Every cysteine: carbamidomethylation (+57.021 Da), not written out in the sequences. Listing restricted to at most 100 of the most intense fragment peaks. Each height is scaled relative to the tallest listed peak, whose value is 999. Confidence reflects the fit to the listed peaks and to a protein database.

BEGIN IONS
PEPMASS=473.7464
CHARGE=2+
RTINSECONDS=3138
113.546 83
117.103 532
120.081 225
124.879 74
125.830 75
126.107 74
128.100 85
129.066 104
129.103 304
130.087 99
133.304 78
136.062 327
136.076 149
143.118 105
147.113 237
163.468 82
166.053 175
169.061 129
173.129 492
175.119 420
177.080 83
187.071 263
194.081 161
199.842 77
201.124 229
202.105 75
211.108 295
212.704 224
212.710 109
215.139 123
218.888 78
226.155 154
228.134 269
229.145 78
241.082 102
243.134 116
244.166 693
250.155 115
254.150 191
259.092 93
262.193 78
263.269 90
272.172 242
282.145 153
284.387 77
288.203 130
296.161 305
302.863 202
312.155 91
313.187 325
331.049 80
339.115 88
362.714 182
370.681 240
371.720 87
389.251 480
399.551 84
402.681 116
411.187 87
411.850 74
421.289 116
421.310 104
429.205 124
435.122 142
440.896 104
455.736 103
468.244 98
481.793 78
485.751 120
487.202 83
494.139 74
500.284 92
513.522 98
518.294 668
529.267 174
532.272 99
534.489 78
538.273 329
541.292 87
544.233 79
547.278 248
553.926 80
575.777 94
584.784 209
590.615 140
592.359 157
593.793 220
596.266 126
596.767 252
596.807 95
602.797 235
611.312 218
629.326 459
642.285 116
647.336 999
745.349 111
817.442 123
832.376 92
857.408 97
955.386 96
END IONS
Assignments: 169.061 b2-18, 175.119 y1, 187.071 b2, 282.145 b3-18, 288.203 y2, 389.251 y3, 411.187 b4-18, 500.284 y4-18, 518.294 y4, 629.326 y5-18, 647.336 y5, 817.442 y7
Sequences that fit: {"EGLEETLR": 0.99}
Modified residues: none
Calculated mass: 945.4767 Da
Mass error: +1.6 ppm
Bond coverage: 7 of 7
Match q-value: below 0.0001
From protein: Neurofilament light polypeptide (NEFL, P07196)
Protein positions: 165-172
Protein's organism: Homo sapiens
Precursor neutral mass: 945.478 Da

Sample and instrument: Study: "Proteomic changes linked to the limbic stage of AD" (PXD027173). The biological material was derived from Homo sapiens. Conditions of this sample: material: brain tissue, entorhinal cortex; clinical group: Alzheimer's disease (Braak stage III-IV); extract: Fe(III)-IMAC phosphopeptide enrichment. Digestion of the proteins employed trypsin. These are HCD spectra acquired on Q Exactive HF.